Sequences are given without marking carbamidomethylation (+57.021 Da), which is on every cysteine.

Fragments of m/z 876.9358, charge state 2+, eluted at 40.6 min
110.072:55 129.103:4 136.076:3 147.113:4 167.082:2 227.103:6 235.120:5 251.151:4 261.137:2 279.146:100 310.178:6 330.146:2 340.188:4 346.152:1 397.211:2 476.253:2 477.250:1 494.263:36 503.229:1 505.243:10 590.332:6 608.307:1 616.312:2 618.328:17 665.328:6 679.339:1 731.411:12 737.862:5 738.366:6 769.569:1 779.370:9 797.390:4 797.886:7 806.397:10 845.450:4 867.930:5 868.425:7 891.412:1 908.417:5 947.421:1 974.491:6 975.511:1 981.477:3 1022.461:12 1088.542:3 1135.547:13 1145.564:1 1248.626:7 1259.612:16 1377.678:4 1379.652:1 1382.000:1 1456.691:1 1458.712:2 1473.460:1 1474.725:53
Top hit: [Acetyl]-VHPEIINENGNPSYK
Posterior probability: 0.99
Mods: acetylation on the N-terminus; Calculated mass: 1751.8479 Da; Share of listed intensity explained: 95%; Cleavages seen: 14 of 14; Protein: Thioredoxin domain-containing protein 12 (TXNDC12, O95881); Position in protein: 124-138; Taxon: Homo sapiens; Precursor neutral mass: 1751.857 Da; Residues the ladder does not order: none
Matched peaks: [(147.11, "y1 +K"), (310.18, "y2 +Y"), (397.21, "y3 +S"), (494.26, "y4 +P"), (608.31, "y5 +N"), (665.33, "y6 +G"), (779.37, "y7 +N"), (908.42, "y8 +E"), (1022.46, "y9 +N"), (1135.55, "y10 +I"), (1248.63, "y11 +I"), (1377.68, "y12 +E"), (1474.73, "y13 +P"), (737.86, "y13(2+)"), (806.40, "y14(2+) +H"), (279.15, "b2 +[Acetyl]-VH"), (505.24, "b4 +PE"), (618.33, "b5 +I"), (731.41, "b6 +I"), (845.45, "b7 +N"), (974.49, "b8 +E"), (1088.54, "b9 +N"), (1145.56, "b10 +G"), (1259.61, "b11 +N"), (129.10, "y1-H2O"), (476.25, "y4-H2O"), (797.39, "y14-H2O(2+)"), (797.89, "y14-NH3(2+)"), (261.14, "b2-H2O"), (251.15, "a2"), (477.25, "a4"), (590.33, "a5"), (867.93, "precursor-H2O(2+)"), (868.43, "precursor-NH3(2+)"), (227.10, "PE internal"), (235.12, "HP internal"), (340.19, "PEI internal"), (110.07, "immonium H"), (136.08, "immonium Y"), (738.37, "y13(2+) isotope")]

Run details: The sample derives from Homo sapiens. Proteolytic enzyme: trypsin. The fragments were produced by HCD.